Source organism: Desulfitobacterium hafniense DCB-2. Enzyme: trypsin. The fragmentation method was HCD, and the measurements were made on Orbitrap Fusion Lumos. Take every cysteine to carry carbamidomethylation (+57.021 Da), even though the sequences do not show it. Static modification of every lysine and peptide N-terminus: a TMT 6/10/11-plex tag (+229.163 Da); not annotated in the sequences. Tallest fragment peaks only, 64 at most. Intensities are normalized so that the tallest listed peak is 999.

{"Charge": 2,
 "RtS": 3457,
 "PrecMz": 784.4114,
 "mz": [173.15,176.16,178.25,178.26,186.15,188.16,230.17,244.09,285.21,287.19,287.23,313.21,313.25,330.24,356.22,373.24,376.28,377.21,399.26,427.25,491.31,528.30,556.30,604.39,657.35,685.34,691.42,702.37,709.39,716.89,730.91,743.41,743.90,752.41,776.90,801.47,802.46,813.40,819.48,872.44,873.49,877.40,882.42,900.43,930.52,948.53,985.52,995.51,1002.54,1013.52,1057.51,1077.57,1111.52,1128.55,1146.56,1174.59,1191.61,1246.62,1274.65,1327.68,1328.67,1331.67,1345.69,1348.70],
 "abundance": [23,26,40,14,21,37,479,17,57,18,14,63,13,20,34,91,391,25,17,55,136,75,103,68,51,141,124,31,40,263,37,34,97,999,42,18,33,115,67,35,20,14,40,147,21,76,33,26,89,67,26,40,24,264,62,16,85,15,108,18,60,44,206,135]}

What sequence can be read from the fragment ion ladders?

The precursor at m/z 784.4114, charge 2+, has a neutral mass of 1566.808 Da.

y series, read from the C-terminus, starting from water plus a proton (19.018):
y1 376.28: +357.26 = K(+229.16)
y2 491.31: +115.03 = D
y3 604.39: +113.08 = L/I
y4 691.42: +87.03 = S
y5 819.48: +128.06 = Q
y6 948.53: +129.05 = E
y7 1077.57: +129.04 = E
y8 1191.61: +114.04 = N
Going from the last y ion to the whole peptide (MH+): 376.21 = M(+15.99) with the terminal +229.16

b series, reading in from the N-terminus, initial value a proton (1.007):
b1 377.21: +376.20 = M(+15.99) with the terminal +229.16
b 877.40: +500.19 = an unassigned stretch

For the matched peptide, M(ox)NEEQSIDK, the calculated mass is 1566.797 Da. Telling L from I takes more than these masses.

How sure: near certain
What each peak is:
230.17	cleaved tag
376.28	y1
377.21	b1
427.25	b2-CH4SO
491.31	y2
556.30	b3-CH4SO
604.39	y3
685.34	b4-CH4SO
691.42	y4
752.41	p-CH4SO++
801.47	y5-H2O
802.46	y5-NH3
813.40	b5-CH4SO
819.48	y5
877.40	b5
900.43	b6-CH4SO
930.52	y6-H2O
948.53	y6
1013.52	b7-CH4SO
1077.57	y7
1128.55	b8-CH4SO
1174.59	y8-NH3
1191.61	y8